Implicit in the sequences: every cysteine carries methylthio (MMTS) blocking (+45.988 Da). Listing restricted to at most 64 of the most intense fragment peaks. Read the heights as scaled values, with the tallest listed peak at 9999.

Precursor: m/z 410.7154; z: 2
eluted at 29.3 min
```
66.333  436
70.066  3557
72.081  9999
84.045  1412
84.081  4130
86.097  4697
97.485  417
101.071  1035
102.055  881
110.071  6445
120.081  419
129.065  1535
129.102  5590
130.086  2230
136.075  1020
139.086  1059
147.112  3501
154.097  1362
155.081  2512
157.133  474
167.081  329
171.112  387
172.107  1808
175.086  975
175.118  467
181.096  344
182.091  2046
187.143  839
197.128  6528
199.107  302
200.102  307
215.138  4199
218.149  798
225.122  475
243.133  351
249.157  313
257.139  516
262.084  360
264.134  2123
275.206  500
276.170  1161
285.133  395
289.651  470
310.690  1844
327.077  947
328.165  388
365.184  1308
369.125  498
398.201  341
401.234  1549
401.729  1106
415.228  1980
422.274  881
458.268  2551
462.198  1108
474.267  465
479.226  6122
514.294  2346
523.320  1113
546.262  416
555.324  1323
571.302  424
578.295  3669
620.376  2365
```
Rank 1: EIVNM[Oxidation]AK, 99%
Elemental formula: C34H61N9O12S; Precursor error: +0.3 ppm; Intensity explained: 50%; Bond coverage: 5 of 6; Protein: Amidophosphoribosyltransferase (ADE4, P04046); Position in protein: 384-390; Species: Saccharomyces cerevisiae; Residues whose order the peaks leave open: E1-I2
What each peak is: imm(V) = 72.081 | y4+ = 479.226 | y1-H2O+ = 129.102 | imm(L/I) = 86.097 | a2+ = 215.138 | imm(K-NH3) = 84.081 | y5+ = 578.295 | y1+ = 147.112 | y5-CH4SO+ = 514.294 | y1-NH3+ = 130.086 | y4-CH4SO+ = 415.228 | imm(E-H2O) = 84.045 | y3+ = 365.184 | y4-NH3+ = 462.198 | a1+ = 102.055 | y2+ = 218.149 | b2-H2O+ = 225.122 | y5++ = 289.651 | b2+ = 243.133

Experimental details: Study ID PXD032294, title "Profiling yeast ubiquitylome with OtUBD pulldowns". The sample comes from Saccharomyces cerevisiae. Conditions of this sample: material: whole cell lysate, affinity pulldown eluate; medium: YPD; time: mid-exponential phase. Digestion enzyme: trypsin. Analysis was carried out on Q Exactive.